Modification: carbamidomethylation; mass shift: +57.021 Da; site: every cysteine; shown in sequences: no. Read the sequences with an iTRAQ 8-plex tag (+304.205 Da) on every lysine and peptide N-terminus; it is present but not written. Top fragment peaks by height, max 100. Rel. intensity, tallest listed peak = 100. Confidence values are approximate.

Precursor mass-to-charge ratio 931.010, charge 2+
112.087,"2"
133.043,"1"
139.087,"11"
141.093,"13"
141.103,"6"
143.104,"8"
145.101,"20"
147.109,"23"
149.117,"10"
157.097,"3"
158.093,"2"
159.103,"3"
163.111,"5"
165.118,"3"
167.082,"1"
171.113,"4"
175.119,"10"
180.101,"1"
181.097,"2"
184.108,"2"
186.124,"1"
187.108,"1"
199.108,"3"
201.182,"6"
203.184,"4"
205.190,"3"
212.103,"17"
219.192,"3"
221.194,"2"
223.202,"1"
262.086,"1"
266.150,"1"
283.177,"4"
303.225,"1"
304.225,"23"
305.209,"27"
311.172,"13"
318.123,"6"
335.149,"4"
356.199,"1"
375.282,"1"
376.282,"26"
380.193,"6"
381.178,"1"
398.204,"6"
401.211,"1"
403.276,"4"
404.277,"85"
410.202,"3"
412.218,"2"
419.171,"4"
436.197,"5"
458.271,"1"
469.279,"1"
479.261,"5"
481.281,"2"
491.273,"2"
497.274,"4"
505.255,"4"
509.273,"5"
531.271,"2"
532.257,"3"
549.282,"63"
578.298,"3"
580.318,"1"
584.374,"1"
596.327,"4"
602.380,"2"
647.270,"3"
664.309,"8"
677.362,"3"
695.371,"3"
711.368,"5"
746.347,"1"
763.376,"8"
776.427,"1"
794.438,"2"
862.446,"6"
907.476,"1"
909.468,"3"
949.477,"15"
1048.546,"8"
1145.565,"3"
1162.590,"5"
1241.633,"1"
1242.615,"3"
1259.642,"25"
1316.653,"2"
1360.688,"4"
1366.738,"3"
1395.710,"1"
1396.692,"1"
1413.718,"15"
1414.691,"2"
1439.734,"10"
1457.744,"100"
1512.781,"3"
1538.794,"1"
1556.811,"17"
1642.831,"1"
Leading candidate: VPTPNVSVVDLTCR
Conf.: 99%
Chemical formula: C73[13C]7H137N22[15N]O25S
Share of listed intensity explained: 62%
Cleavages seen: 13 of 13
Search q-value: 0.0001
Neutral mass: 1860.005 Da
Residues the ladder does not order: none
Marked peaks: R-17 immonium at 112.087; C(cam) immonium at 133.043; y1-17 at 158.093; internal-PT-28 at 171.113; y1 at 175.119; internal-PT-18 at 181.097; internal-PN-28 at 184.108; internal-VS at 187.108; internal-PT at 199.108; internal-PN at 212.103; internal-TC at 262.086; internal-PNV at 311.172; y2-17 at 318.123; y2 at 335.149; a1 at 376.282; internal-PNVS at 398.204; b1 at 404.277; internal-PTPN at 410.202; internal-TPNV at 412.218; y3-17 at 419.171; y3 at 436.197; internal-PNVSV at 497.274; internal-PTPNV at 509.273; y4-18 at 531.271; y4-17 at 532.257; y4 at 549.282; b3-18 at 584.374; b3 at 602.380; y5 at 664.309; y6-17 at 746.347; y6 at 763.376; y7 at 862.446; y8 at 949.477; y9 at 1048.546; y10-17 at 1145.565; y10 at 1162.590; y11-18 at 1241.633; y11-17 at 1242.615; y11 at 1259.642; y12 at 1360.688; y13-18 at 1439.734; y13 at 1457.744

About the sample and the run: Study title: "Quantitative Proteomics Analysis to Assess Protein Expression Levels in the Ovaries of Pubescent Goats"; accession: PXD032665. Organism: Capra hircus. Peptides were generated by digestion with trypsin. Which instrument? Q Exactive HF.